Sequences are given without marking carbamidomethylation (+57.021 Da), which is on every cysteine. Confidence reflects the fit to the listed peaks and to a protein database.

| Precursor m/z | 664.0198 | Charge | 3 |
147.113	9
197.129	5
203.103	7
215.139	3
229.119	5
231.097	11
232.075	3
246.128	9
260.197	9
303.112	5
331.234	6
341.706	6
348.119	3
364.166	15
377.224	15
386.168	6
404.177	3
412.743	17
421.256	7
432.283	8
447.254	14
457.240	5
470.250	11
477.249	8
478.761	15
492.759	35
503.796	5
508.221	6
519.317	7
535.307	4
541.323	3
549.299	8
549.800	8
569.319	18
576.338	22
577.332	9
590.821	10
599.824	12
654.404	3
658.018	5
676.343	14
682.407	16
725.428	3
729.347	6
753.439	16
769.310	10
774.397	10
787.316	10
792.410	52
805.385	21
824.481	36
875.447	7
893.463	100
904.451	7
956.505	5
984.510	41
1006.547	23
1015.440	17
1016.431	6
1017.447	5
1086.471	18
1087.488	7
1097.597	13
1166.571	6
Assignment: KGFHVIAACLTESGSTALK, 99%
PTMs: only the fixed ones
Calculated monoisotopic mass: 1989.0353 Da
Bond coverage: 14 of 18
Protein's organism: Homo sapiens
Observed mass: 1989.038 Da
Peak identities:
m/z 147.113: y1
m/z 260.197: y2
m/z 331.234: y3
m/z 432.283: y4
m/z 519.317: y5
m/z 576.338: y6
m/z 792.410: y8
m/z 893.463: y9
m/z 1006.547: y10
m/z 1166.571: y11
m/z 470.250: b4
m/z 569.319: b5
m/z 682.407: b6
m/z 341.706: b6++
m/z 753.439: b7
m/z 377.224: b7++
m/z 824.481: b8
m/z 412.743: b8++
m/z 984.510: b9
m/z 492.759: b9++
m/z 1097.597: b10
m/z 549.299: b10++
m/z 599.824: b11++
m/z 774.397: y8-H2O
m/z 875.447: y9-H2O
m/z 590.821: b11-H2O++
m/z 541.323: a5
m/z 658.018: prec-H2O+++
m/z 197.129: internal LT-H2O
m/z 203.103: internal TE-CO
m/z 215.139: internal LT
m/z 231.097: internal TE
m/z 232.075: internal AC
m/z 303.112: internal AAC
m/z 421.256: internal HVIA
m/z 549.800: b10++ isotope

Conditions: Material from Homo sapiens was analysed. The sample: run type: fraction series; strain: MHCC97H; material: cells; health: hepatocellular carcinoma; method: Q Exactive, data-dependent LC-MS/MS; fraction: fraction 17. The technique used to fragment the peptides was HCD.